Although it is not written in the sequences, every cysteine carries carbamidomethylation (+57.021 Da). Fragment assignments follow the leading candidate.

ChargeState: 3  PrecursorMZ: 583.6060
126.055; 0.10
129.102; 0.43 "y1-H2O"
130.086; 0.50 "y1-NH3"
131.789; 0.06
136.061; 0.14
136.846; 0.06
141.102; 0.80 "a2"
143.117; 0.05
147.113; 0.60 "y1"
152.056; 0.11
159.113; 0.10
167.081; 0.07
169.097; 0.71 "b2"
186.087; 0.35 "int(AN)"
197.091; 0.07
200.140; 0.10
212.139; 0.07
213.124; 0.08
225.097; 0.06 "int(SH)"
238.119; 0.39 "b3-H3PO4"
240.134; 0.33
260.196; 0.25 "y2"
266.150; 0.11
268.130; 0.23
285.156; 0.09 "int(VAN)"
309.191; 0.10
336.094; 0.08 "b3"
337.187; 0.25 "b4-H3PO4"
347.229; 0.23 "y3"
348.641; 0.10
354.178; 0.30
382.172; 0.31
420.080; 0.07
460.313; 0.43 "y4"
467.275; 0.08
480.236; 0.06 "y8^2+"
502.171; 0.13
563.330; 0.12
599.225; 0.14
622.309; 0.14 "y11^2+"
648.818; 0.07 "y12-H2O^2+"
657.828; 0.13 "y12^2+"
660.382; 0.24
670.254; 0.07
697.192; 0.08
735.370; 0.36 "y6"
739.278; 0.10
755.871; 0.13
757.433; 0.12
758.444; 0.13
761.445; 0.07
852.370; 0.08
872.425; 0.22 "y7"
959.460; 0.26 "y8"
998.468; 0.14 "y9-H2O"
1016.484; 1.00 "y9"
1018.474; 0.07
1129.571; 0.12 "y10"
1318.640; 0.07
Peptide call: APS[Phospho]VANIGSHCDLSLK, 99%
Formula: C70H118N21O27PS
Intensity explained: 65%
Bond coverage: 13 of 15
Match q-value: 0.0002
Protein: Filamin-A (Flna, Q8BTM8)
Neutral mass: 1747.796 Da
Residues the ladder does not order: A1-P2, C11-D12

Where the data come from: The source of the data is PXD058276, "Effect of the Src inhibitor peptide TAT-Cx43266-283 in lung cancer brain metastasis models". Species sampled: Mus musculus. Sample details: extract: phosphopeptides (titanium dioxide enrichment). The proteins were cleaved with trypsin. Spectrometer: Q Exactive.